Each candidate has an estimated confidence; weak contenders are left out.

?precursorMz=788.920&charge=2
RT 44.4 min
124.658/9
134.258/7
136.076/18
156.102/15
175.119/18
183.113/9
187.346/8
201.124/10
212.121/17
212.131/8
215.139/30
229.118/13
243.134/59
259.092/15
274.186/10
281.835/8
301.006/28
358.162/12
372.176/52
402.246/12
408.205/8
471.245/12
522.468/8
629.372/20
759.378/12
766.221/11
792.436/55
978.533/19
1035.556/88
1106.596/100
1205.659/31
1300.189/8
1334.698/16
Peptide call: LEEVAGK(+58.01)YNLQVR
Assignment confidence: 75%
Alternatives: none
Observed mass: 1575.825 Da
Matched peaks: 136.076 -> Y immonium, 175.119 -> y1, 201.124 -> int(EV-CO), 215.139 -> a2, 229.118 -> int(EV), 243.134 -> b2, 259.092 -> int(EE), 274.186 -> y2, 358.162 -> int(EEV), 372.176 -> b3, 402.246 -> y3, 471.245 -> b4, 629.372 -> y5, 792.436 -> y6, 978.533 -> y7, 1035.556 -> y8, 1106.596 -> y9, 1205.659 -> y10, 1334.698 -> y11

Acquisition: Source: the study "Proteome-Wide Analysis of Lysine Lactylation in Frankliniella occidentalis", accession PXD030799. Sample source (organism): Frankliniella sp. BIOUG14947-G11. Protease for the digest: trypsin. Fragmentation was carried out by HCD, with Q Exactive HF as the instrument.